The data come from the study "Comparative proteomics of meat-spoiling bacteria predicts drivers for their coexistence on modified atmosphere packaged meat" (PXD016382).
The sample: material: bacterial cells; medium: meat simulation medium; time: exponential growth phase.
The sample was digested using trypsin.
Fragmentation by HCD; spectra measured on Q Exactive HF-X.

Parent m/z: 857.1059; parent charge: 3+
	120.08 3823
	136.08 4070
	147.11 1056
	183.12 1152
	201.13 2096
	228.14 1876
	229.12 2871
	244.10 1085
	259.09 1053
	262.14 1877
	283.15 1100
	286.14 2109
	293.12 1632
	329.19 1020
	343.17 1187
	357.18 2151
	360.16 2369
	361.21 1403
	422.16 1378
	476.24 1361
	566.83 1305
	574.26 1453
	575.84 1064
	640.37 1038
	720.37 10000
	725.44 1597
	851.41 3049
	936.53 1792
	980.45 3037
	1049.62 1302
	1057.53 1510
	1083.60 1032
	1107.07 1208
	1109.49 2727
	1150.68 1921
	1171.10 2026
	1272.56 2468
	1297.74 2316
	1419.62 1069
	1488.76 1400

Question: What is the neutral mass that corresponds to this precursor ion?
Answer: 2568.296 Da, i.e. (m/z − 1.00728) × 3.

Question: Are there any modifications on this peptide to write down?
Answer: Nope.

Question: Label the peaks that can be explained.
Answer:
y1	147.11
y2	262.14
y3	361.21
y4	476.24
y6	720.37
y7	851.41
y8	980.45
y9	1109.49
y10	1272.56
y11	1419.62
y17^2	1057.53
y18^2	1107.07
y20^2	1171.10
b2	229.12
b3	286.14
b4	357.18
b7	725.44
b9	936.53
b10	1049.62
b11	1150.68
b11^2	575.84
b12	1297.74
b11-18^2	566.83
b12-18^2	640.37
a2	201.13
a4	329.19
NI internal	228.14
DGA internal	244.10
EE internal	259.09
YE internal	293.12
DGAV internal	343.17
PFD internal	360.16
YEE internal	422.16
PFDVD internal	574.26
immonium F	120.08
immonium Y	136.08

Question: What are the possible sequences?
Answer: LDGAVLRPNITFYEEMPFDVDK
Chance of being right: 0.99

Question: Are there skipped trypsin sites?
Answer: Zero missed sites.

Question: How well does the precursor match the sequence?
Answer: With a calculated m/z of 857.0930, the error comes to +15.1 ppm.